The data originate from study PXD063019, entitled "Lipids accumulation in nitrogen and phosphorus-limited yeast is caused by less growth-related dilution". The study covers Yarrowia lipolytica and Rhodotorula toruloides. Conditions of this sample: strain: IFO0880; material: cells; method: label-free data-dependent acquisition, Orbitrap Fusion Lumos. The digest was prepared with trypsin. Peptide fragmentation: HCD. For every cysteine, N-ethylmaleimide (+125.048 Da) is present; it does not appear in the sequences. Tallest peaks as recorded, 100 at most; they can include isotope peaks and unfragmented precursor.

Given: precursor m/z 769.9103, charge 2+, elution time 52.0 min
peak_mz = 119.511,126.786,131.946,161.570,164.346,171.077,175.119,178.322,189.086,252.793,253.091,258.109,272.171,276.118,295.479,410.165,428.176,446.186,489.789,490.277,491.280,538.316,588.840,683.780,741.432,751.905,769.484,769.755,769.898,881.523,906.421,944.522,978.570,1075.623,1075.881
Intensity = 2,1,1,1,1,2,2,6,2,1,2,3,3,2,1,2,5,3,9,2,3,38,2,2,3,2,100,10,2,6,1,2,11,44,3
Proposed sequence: TSSSTPPPVSNIVPR
Probability: 99%
Mods: none; Elemental formula: C66H111N19O23; Error: -2.6 ppm; Intensity explained: 45%; Bonds covered: 8 of 14; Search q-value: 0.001; Neutral mass: 1537.806 Da
Marked peaks: 1075.623 y10; 538.316 y10++; 978.570 y9; 489.789 y9++; 881.523 y8; 446.186 b5-H2O; 258.109 b3-H2O; 272.171 y2; 175.119 y1; 588.840 y11++; 189.086 b2; 276.118 b3; 171.077 b2-H2O